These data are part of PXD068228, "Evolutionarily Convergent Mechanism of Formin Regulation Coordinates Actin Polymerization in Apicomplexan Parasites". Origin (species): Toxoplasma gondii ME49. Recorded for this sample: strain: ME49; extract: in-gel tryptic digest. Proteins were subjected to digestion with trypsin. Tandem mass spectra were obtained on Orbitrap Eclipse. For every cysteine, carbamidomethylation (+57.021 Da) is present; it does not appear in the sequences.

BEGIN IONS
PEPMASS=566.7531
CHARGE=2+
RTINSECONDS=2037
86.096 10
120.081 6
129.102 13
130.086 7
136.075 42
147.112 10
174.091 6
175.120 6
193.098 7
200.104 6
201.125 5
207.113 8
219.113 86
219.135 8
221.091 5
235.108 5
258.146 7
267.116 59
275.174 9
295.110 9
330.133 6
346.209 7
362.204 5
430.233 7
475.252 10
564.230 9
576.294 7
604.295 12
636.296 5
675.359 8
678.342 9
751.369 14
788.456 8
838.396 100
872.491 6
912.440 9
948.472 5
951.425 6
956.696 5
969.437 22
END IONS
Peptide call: YMSFEEAQK (99%)
PTMs: none
Chemical formula: C50H73N11O17S
Theoretical neutral mass: 1131.4907 Da
Mass error: +0.9 ppm
Share of listed intensity explained: 62%
Bond coverage: 8 of 8
Protein: non-specific serine/threonine protein kinase (ROP16, A0A125YY08)
Residues: 25-33
Neutral mass: 1131.492 Da
Residues whose order the peaks leave open: none
Fragment ions: 147.11 = y(1)+, 275.17 = y(2)+, 346.21 = y(3)+, 475.25 = y(4)+, 604.30 = y(5)+, 751.37 = y(6)+, 838.40 = y(7)+, 969.44 = y(8)+, 295.11 = b(2)+, 129.10 = y(1)-H2O+, 130.09 = y(1)-NH3+, 258.15 = y(2)-NH3+, 951.43 = y(8)-H2O+, 267.12 = a(2)+, 200.10 = AQ internal, 207.11 = SF-CO internal, 235.11 = SF internal, 330.13 = EEA internal, 120.08 = immonium F, 136.08 = immonium Y